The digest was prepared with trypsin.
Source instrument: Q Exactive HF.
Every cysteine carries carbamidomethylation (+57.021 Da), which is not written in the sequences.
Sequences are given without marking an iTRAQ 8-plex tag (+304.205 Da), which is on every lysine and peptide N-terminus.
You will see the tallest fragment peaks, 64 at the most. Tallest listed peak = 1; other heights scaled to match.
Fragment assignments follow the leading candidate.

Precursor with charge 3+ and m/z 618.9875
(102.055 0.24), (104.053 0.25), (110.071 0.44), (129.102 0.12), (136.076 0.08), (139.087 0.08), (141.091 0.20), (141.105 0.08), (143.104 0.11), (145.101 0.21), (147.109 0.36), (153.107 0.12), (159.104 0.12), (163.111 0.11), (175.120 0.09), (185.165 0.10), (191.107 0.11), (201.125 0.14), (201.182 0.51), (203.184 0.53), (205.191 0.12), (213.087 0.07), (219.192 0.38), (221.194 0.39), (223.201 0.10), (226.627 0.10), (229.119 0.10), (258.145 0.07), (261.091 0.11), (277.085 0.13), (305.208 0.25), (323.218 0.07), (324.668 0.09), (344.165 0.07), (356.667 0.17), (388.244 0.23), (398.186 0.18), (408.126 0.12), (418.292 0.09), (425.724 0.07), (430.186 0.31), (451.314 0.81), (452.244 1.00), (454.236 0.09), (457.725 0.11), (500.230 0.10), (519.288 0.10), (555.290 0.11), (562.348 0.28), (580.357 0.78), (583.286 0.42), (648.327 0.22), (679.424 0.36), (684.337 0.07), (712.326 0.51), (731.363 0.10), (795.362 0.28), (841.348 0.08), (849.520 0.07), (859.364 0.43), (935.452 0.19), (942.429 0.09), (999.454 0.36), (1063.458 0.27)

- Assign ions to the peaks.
  102.055: imm. E; 104.053: imm. M; 277.085: EM[Oxidation] internal; 305.208: intact tag; 388.244: y4-NH3(2+); 408.126: MEM[Oxidation] internal; 451.314: y1; 452.244: b1; 519.288: b2-CH4SO; 555.290: a2; 562.348: y2-H2O; 580.357: y2; 583.286: b2; 648.327: b3-CH4SO; 679.424: y3; 684.337: a3; 712.326: b3; 795.362: b4-CH4SO; 841.348: b4-H2O; 849.520: y5; 859.364: b4; 942.429: b5-CH4SO; 999.454: b6-CH4SO; 1063.458: b6

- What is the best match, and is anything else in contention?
  M[Oxidation]MEM[Oxidation]FGLVEK
ID confidence: 98%